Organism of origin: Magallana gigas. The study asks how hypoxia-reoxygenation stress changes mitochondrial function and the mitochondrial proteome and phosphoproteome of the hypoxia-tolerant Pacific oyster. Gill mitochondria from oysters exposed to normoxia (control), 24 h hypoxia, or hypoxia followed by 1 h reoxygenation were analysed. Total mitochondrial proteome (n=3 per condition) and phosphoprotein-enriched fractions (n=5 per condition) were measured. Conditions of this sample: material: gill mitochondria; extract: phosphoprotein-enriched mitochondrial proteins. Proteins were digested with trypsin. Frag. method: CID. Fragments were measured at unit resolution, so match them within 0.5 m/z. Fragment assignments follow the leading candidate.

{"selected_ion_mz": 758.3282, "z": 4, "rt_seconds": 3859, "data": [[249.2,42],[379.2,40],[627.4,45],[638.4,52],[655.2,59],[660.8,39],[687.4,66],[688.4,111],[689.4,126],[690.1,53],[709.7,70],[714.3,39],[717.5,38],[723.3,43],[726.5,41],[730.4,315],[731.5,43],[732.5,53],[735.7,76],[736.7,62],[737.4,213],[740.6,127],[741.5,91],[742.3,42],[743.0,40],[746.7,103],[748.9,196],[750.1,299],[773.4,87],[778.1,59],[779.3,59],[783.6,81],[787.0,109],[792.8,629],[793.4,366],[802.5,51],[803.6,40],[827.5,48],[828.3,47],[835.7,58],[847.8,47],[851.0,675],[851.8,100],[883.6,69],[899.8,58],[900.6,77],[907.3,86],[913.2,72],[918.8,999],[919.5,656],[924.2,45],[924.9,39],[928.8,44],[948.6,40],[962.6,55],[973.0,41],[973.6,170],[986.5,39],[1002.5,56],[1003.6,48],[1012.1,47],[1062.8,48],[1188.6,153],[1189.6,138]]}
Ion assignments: 735.7: y(6); 792.8: y(7) +G; 907.3: y(8) +D; 783.6: y(14)++; 1012.1: y(18)++; 1188.6: y(21)++ +PQQ; 851.0: y(22)+++ +C[Propionamide]; 918.8: y(24)+++ +GF; 1062.8: b(18)++
Peptide: IYGFC[Propionamide]PQQQEAEGENKDDDGDTKEDK (confidence 80%)